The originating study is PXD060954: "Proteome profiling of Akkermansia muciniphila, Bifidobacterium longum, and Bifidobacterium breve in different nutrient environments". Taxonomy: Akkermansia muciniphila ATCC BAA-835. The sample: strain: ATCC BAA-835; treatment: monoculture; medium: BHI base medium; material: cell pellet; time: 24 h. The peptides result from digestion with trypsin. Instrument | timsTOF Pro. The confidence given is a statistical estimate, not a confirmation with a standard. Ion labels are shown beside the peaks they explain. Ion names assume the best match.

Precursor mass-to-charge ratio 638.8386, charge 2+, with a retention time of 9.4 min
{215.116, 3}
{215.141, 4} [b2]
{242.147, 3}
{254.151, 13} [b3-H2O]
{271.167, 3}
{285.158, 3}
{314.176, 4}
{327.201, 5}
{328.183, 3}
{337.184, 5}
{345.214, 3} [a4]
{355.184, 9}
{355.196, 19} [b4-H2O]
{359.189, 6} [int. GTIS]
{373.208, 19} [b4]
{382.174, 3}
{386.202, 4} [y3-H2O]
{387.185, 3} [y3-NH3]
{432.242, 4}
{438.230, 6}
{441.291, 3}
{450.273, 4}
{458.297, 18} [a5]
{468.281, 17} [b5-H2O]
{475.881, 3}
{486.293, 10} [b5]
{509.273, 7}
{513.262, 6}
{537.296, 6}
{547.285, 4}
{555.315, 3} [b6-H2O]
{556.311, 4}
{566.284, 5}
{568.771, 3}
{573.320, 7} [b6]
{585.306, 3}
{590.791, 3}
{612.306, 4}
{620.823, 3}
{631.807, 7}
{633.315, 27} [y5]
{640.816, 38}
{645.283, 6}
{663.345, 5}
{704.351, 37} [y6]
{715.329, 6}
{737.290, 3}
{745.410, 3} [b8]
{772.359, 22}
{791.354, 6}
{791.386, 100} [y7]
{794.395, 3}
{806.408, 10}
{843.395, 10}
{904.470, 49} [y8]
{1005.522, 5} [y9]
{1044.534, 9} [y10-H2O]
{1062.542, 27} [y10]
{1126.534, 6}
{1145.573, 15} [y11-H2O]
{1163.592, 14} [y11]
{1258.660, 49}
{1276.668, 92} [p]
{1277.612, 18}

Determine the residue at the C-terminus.
Lysine [K].

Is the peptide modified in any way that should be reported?
None.

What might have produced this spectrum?
LTGTISATQQEK
P(correct): 0.99

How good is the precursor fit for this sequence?
Computed m/z 638.8408, giving -3.4 ppm error.

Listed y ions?
y5, y6, y7, y8, y9, y10 and y11.

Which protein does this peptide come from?
Serine/threonine protein kinase (Amuc_0589, B2UPE9), residues 815 to 826.